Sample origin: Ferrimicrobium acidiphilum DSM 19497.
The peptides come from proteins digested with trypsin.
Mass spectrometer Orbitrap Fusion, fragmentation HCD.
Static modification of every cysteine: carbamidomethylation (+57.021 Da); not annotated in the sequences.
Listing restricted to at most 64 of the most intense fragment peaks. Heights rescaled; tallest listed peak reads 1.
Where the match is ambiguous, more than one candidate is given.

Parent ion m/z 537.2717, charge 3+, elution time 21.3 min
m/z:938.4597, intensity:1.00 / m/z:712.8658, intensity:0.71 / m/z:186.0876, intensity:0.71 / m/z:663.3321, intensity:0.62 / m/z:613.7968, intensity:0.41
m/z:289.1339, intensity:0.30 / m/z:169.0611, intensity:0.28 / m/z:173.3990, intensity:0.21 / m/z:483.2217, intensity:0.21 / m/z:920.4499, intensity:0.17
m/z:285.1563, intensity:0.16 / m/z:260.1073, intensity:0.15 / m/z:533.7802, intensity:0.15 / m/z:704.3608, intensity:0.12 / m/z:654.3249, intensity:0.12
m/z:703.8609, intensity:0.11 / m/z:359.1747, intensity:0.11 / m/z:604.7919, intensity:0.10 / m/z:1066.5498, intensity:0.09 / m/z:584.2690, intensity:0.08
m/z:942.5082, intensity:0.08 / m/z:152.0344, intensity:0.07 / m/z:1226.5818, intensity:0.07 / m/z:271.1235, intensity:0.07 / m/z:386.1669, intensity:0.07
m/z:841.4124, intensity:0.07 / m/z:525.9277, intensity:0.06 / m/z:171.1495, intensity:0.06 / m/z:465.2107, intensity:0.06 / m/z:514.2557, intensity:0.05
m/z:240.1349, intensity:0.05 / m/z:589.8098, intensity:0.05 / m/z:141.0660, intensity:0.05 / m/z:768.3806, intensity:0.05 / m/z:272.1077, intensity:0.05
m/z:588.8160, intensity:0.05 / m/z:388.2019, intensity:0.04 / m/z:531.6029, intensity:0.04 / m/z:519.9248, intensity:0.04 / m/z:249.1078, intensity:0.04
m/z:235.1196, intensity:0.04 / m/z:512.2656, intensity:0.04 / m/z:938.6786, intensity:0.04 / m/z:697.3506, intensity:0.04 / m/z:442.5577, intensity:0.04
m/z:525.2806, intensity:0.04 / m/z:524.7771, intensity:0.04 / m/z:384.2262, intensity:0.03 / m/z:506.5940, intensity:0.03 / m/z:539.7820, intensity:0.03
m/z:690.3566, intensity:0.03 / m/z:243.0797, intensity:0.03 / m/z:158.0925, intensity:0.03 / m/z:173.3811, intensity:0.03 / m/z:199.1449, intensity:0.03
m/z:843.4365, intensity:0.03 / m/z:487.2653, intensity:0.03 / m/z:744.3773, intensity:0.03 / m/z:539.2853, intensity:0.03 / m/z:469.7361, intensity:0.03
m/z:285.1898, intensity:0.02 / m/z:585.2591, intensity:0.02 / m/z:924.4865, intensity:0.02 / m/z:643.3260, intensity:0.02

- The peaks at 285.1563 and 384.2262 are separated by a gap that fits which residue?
  The gap amounts to 99.0699; the matching residue is valine (V) at residue mass 99.0684.

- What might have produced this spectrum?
  GQVVCKPGSITPHTE (very high)

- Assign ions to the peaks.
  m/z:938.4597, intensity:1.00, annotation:y9 / m/z:712.8658, intensity:0.71, annotation:y13²⁺ / m/z:186.0876, intensity:0.71, annotation:b2 / m/z:663.3321, intensity:0.62, annotation:y12²⁺ / m/z:613.7968, intensity:0.41, annotation:y11²⁺
m/z:289.1339, intensity:0.30, annotation:int(CK) / m/z:169.0611, intensity:0.28, annotation:b2-NH3 / m/z:173.3990, intensity:0.21, annotation:? / m/z:483.2217, intensity:0.21, annotation:y4 / m/z:920.4499, intensity:0.17, annotation:y9-H2O
m/z:285.1563, intensity:0.16, annotation:b3 / m/z:260.1073, intensity:0.15, annotation:int(VC) / m/z:533.7802, intensity:0.15, annotation:y10²⁺ / m/z:704.3608, intensity:0.12, annotation:y13-NH3²⁺ / m/z:654.3249, intensity:0.12, annotation:y12-H2O²⁺
m/z:703.8609, intensity:0.11, annotation:y13-H2O²⁺ / m/z:359.1747, intensity:0.11, annotation:int(VVC) / m/z:604.7919, intensity:0.10, annotation:y11-H2O²⁺ / m/z:1066.5498, intensity:0.09, annotation:y10 / m/z:584.2690, intensity:0.08, annotation:y5
m/z:942.5082, intensity:0.08, annotation:? / m/z:152.0344, intensity:0.07, annotation:? / m/z:1226.5818, intensity:0.07, annotation:y11 / m/z:271.1235, intensity:0.07, annotation:? / m/z:386.1669, intensity:0.07, annotation:y3
m/z:841.4124, intensity:0.07, annotation:y8 / m/z:525.9277, intensity:0.06, annotation:? / m/z:171.1495, intensity:0.06, annotation:int(VV-CO) / m/z:465.2107, intensity:0.06, annotation:y4-H2O / m/z:514.2557, intensity:0.05, annotation:?
m/z:240.1349, intensity:0.05, annotation:? / m/z:589.8098, intensity:0.05, annotation:? / m/z:141.0660, intensity:0.05, annotation:? / m/z:768.3806, intensity:0.05, annotation:y14-NH3²⁺ / m/z:272.1077, intensity:0.05, annotation:?
m/z:588.8160, intensity:0.05, annotation:? / m/z:388.2019, intensity:0.04, annotation:int(VCK) / m/z:531.6029, intensity:0.04, annotation:p-NH3³⁺ / m/z:519.9248, intensity:0.04, annotation:? / m/z:249.1078, intensity:0.04, annotation:y2
m/z:235.1196, intensity:0.04, annotation:int(PH) / m/z:512.2656, intensity:0.04, annotation:? / m/z:938.6786, intensity:0.04, annotation:? / m/z:697.3506, intensity:0.04, annotation:y6 / m/z:442.5577, intensity:0.04, annotation:y12³⁺
m/z:525.2806, intensity:0.04, annotation:y10-H2O²⁺ 13C / m/z:524.7771, intensity:0.04, annotation:y10-H2O²⁺ / m/z:384.2262, intensity:0.03, annotation:b4 / m/z:506.5940, intensity:0.03, annotation:? / m/z:539.7820, intensity:0.03, annotation:?
m/z:690.3566, intensity:0.03, annotation:? / m/z:243.0797, intensity:0.03, annotation:? / m/z:158.0925, intensity:0.03, annotation:a2 / m/z:173.3811, intensity:0.03, annotation:? / m/z:199.1449, intensity:0.03, annotation:int(VV)
m/z:843.4365, intensity:0.03, annotation:? / m/z:487.2653, intensity:0.03, annotation:? / m/z:744.3773, intensity:0.03, annotation:? / m/z:539.2853, intensity:0.03, annotation:? / m/z:469.7361, intensity:0.03, annotation:y9²⁺
m/z:285.1898, intensity:0.02, annotation:? / m/z:585.2591, intensity:0.02, annotation:? / m/z:924.4865, intensity:0.02, annotation:? / m/z:643.3260, intensity:0.02, annotation:?